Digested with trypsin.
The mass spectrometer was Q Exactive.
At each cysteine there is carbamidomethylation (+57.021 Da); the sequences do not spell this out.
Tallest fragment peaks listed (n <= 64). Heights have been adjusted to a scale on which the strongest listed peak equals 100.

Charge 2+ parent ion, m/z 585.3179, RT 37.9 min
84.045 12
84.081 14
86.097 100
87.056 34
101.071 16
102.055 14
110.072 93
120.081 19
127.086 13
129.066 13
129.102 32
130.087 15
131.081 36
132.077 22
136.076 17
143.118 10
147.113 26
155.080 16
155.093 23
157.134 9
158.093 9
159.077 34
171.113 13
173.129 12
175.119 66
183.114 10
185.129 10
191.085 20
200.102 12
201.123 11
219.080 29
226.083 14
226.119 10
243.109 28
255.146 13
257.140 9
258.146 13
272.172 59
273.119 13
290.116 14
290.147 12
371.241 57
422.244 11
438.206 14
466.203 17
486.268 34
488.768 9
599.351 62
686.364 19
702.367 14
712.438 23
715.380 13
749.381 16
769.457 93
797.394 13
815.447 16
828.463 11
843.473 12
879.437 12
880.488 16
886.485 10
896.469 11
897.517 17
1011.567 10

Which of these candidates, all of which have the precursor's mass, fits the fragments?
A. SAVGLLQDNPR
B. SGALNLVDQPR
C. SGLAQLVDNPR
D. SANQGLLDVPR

Pick D, SANQGLLDVPR. Matched fragment ions of the b and y series: 5 for A, 2 for B, 3 for C and 11 for D.

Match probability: 99%
What each peak is: {"Imm-Q-17": 84.045, "Imm-L/I": 86.097, "Imm-N": 87.056, "Imm-Q": 101.071, "a2": 131.081, "GL-28 internal": 143.118, "y1-17": 158.093, "b2": 159.077, "GL internal": 171.113, "y1": 175.119, "NQ internal": 243.109, "y2-17": 255.146, "y2": 272.172, "b3": 273.119, "y3": 371.241, "y4": 486.268, "y5": 599.351, "y6": 712.438, "y7": 769.457, "y8-17": 880.488, "y8": 897.517, "y9": 1011.567}